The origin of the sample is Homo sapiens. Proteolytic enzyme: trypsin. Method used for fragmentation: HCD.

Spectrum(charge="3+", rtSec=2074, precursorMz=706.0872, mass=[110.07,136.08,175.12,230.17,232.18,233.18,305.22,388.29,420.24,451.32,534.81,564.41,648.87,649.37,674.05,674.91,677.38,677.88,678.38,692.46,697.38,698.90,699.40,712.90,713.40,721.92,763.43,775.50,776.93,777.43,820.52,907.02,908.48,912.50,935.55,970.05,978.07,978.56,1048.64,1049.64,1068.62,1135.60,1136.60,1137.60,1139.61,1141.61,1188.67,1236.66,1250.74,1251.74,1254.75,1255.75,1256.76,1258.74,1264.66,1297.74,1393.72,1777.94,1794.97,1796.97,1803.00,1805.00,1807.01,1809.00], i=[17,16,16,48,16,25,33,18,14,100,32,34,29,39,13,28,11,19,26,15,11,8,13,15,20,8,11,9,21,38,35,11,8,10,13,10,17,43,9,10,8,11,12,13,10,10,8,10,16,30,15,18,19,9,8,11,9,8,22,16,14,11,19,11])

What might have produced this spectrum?
(tmtpro)-K(tmtpro)ESDLN(deam)GAQIK(tmtpro)
Confidence in the match: 99%

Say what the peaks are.
305.22: intact tag, 451.32: y1, 534.81: b4++, 564.41: y2, 648.87: b6++, 649.37: b6++ isotope, 677.38: b7++, 692.46: y3, 712.90: b8++, 713.40: b8++ isotope, 776.93: b9++, 777.43: b9++ isotope, 820.52: y5, 935.55: y6, 1048.64: y7, 1049.64: y7 isotope, 1068.62: b4

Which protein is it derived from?
Lamin-B1 (LMNB1, P20700), residues 124 to 134.

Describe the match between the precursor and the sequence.
Theoretical m/z = 706.0858, thus error = +1.9 ppm.

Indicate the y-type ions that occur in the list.
y1, y2, y3, y5, y6 and y7.

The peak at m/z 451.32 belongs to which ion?
Assignment for m/z 451.32: y1, i.e. the last residue (K), charge 1+.